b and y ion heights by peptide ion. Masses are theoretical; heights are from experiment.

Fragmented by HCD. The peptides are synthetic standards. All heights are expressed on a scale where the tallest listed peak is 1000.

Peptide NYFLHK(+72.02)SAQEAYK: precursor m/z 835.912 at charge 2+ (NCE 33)
BEGIN PEAKS
147.11;904 (y1)
278.11;892 (b2)
310.18;450 (y2)
381.21;335 (y3)
425.18;808 (b3)
510.26;300 (y4)
567.28;517 (y9++)
675.32;270 (b5)
697.36;217 (y11++)
796.38;577 (y7)
875.44;394 (b6)
996.50;1000 (y8)
1033.51;359 (b8)
1133.56;809 (y9)
1246.64;263 (y10)
1290.61;337 (b10)
1361.65;315 (b11)
END PEAKS

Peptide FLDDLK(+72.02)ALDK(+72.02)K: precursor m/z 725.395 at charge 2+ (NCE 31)
BEGIN PEAKS
147.11;164 (y1)
261.16;500 (b2)
347.23;973 (y2)
376.19;221 (b3)
462.26;400 (y3)
491.21;404 (b4)
575.34;216 (y4)
604.30;232 (b5)
646.38;1000 (y5)
651.86;22 (y10++)
804.41;18 (b6)
846.49;691 (y6)
959.58;260 (y7)
1074.60;279 (y8)
1189.63;852 (y9)
1302.72;136 (y10)
END PEAKS

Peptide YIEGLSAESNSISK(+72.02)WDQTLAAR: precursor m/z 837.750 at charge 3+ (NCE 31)
BEGIN PEAKS
175.12;484 (y1)
246.16;195 (y2)
277.15;198 (b2)
317.19;396 (y3)
406.20;461 (b3)
430.28;52 (y4)
463.22;70 (b4)
480.75;68 (y8++)
531.32;193 (y5)
580.81;98 (y9++)
659.38;251 (y6)
724.38;16 (y12++)
734.37;40 (b7)
774.41;1000 (y7)
863.41;250 (b8)
869.42;19 (b15++)
950.45;38 (b9)
960.49;740 (y8)
1133.55;27 (b20++)
1151.52;114 (b11)
1160.61;104 (y9)
1174.59;30 (y21++)
1247.64;916 (y10)
1264.61;24 (b12)
1447.75;39 (y12)
1648.83;20 (y14)
END PEAKS

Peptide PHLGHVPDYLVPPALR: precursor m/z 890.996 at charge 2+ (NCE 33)
BEGIN PEAKS
175.12;235 (y1)
235.12;444 (b2)
288.20;44 (y2)
348.20;76 (b3)
405.22;61 (b4)
542.28;248 (b5)
553.35;352 (y5)
641.35;303 (b6)
652.41;50 (y6)
842.47;39 (y15++)
853.43;67 (b8)
928.56;268 (y8)
1129.58;35 (b10)
1140.64;1000 (y10)
1228.65;29 (b11)
1239.71;180 (y11)
1376.77;69 (y12)
1433.79;161 (y13)
1546.87;95 (y14)
END PEAKS

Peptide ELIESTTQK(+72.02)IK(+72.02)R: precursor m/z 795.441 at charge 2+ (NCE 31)
BEGIN PEAKS
175.12;343 (y1)
243.13;1000 (b2)
356.22;202 (b3)
375.24;272 (y2)
485.26;32 (b4)
488.32;225 (y3)
572.29;25 (b5)
617.84;7 (y9++)
674.38;32 (y10++)
688.44;221 (y4)
816.49;286 (y5)
902.45;5 (b8)
917.54;362 (y6)
1018.59;349 (y7)
1105.62;593 (y8)
1234.66;469 (y9)
1347.75;171 (y10)
END PEAKS

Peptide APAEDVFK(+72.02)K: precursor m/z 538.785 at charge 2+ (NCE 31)
BEGIN PEAKS
147.11;330 (y1)
169.10;673 (b2)
240.13;133 (b3)
347.23;297 (y2)
369.18;109 (b4)
419.22;96 (y6++)
484.20;49 (b5)
494.30;229 (y3)
503.27;1000 (y8++)
583.27;31 (b6)
593.37;77 (y4)
708.39;177 (y5)
730.34;31 (b7)
837.44;589 (y6)
908.47;600 (y7)
930.46;6 (b8)
1005.53;56 (y8)
END PEAKS

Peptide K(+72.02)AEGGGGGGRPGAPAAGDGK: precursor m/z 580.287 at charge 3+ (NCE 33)
BEGIN PEAKS
147.11;60 (y1)
204.13;375 (y2)
272.16;349 (b2)
308.16;12 (y7++)
319.16;68 (y3)
376.18;130 (y4)
401.20;271 (b3)
420.71;7 (y10++)
447.22;109 (y5)
450.22;8 (b10++)
458.22;18 (b4)
515.25;5 (b5)
518.26;20 (y6)
527.28;12 (y12++)
555.79;32 (y13++)
562.78;13 (b13++)
584.30;69 (y14++)
612.81;128 (y15++)
615.31;161 (y7)
629.29;13 (b7)
641.32;206 (y16++)
646.82;13 (b15++)
669.83;751 (y17++)
682.34;3 (b16++)
686.35;13 (y8)
734.35;1000 (y18++)
743.37;12 (y9)
768.36;6 (b18++)
769.87;535 (y19++)
840.42;129 (y10)
899.43;7 (b10)
996.52;5 (y11)
1053.54;10 (y12)
1110.57;14 (y13)
1124.54;12 (b13)
1167.59;15 (y14)
1221.60;8 (b14)
1224.61;7 (y15)
1281.63;7 (y16)
1338.65;21 (y17)
END PEAKS

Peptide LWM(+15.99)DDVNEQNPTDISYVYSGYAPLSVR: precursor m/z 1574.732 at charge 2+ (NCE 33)
BEGIN PEAKS
175.12;380 (y1)
300.17;154 (b2)
361.22;152 (y3)
571.36;1000 (y5)
642.39;428 (y6)
677.26;156 (b5)
776.33;105 (b6)
862.48;270 (y8)
949.51;494 (y9)
1112.57;631 (y10)
1211.64;355 (y11)
1374.71;162 (y12)
1461.74;457 (y13)
1574.82;238 (y14)
1887.95;158 (y17)
END PEAKS

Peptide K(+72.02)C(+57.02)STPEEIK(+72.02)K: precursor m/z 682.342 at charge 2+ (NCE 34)
BEGIN PEAKS
147.11;1000 (y1)
347.23;531 (y2)
408.23;30 (y6++)
460.31;130 (y3)
589.36;117 (y4)
718.40;34 (y5)
815.45;700 (y6)
916.50;172 (y7)
1003.53;522 (y8)
END PEAKS

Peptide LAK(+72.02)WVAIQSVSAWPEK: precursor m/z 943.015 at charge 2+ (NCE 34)
BEGIN PEAKS
147.11;126 (y1)
185.13;98 (b2)
276.16;64 (y2)
373.21;907 (y3)
385.24;1000 (b3)
559.29;338 (y4)
571.32;232 (b4)
628.36;57 (b11++)
630.32;120 (y5)
670.39;153 (b5)
717.36;252 (y6)
741.43;127 (b6)
816.43;67 (y7)
854.51;61 (b7)
903.46;154 (y8)
1031.52;198 (y9)
1144.60;211 (y10)
1215.64;424 (y11)
1314.71;258 (y12)
1500.78;113 (y13)
END PEAKS

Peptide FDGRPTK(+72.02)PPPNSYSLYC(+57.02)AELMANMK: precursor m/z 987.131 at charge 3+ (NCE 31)
BEGIN PEAKS
147.11;348 (y1)
278.15;113 (y2)
320.12;27 (b3)
392.20;239 (y3)
437.72;21 (b7++)
454.22;11 (y8++)
463.23;307 (y4)
476.23;174 (b4)
486.25;117 (b8++)
534.78;135 (b9++)
583.30;36 (b10++)
594.27;337 (y5)
640.33;71 (b11++)
674.33;108 (b6)
683.84;75 (b12++)
707.36;225 (y6)
765.37;136 (b13++)
808.89;20 (b14++)
836.40;154 (y7)
865.43;44 (b15++)
874.44;1000 (b7)
907.44;435 (y8)
946.96;33 (b16++)
971.49;243 (b8)
1026.98;40 (b17++)
1068.55;40 (b9)
1194.06;60 (y20++)
1279.64;58 (b11)
1343.62;4 (y11)
1366.68;25 (b12)
1407.14;23 (b24++)
1529.74;4 (b13)
1616.77;35 (b14)
END PEAKS

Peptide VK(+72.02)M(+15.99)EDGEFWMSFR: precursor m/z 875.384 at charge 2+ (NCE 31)
BEGIN PEAKS
175.12;349 (y1)
300.19;1000 (b2)
322.19;114 (y2)
409.22;321 (y3)
439.18;44 (b7++)
447.23;120 (b3)
512.72;40 (b8++)
540.26;278 (y4)
576.27;117 (b4)
652.27;16 (y10++)
726.34;169 (y5)
825.85;201 (y12++)
873.41;238 (y6)
877.36;30 (b7)
1002.45;29 (y7)
1059.47;177 (y8)
1174.50;86 (y9)
END PEAKS